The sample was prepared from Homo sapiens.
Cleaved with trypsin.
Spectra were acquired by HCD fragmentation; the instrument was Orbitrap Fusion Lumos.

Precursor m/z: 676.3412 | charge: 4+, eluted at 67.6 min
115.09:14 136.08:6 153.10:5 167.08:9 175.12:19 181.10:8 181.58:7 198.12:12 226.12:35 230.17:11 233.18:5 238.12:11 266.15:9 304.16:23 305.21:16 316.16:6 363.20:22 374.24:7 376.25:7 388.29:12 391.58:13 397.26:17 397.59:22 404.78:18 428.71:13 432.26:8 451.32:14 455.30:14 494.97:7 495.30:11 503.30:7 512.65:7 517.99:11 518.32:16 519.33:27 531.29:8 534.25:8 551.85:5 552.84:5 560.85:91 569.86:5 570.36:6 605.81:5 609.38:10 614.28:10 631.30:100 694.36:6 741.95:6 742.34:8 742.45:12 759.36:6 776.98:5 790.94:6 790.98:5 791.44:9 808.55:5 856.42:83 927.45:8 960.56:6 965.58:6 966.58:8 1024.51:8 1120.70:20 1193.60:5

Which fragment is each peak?
175.12: y1 +R, 304.16: y2 +E, 534.25: y4 +TE, 631.30: y5 +P, 316.16: y5++, 759.36: y6 +Q, 856.42: y7 +P, 428.71: y7++, 927.45: y8 +A, 1024.51: y9 +P, 376.25: b1 +[+304.2071]-A, 808.55: b2 +K[+304.2071], 404.78: b2++, 455.30: b3++ +T, 519.33: b4++ +Q, 614.28: y5-NH3, 742.34: y6-NH3, 1120.70: b5-H3PO4, 560.85: b5-H3PO4++, 609.38: b6-H3PO4++, 790.94: b9-H3PO4++, 198.12: internal PQ-CO, 226.12: internal PQ, 266.15: internal PAP, 305.21: cleaved tag, 791.44: b9-H3PO4++ iso1

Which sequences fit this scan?
[+304.2071]-AK[+304.2071]TQT[+79.9663]PPVS[+79.9663]PAPQPTEER
Confidence: 0.99

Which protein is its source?
Src substrate cortactin (CTTN, Q14247), residues 397 to 414.

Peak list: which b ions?
b1, b2, b3 and b4.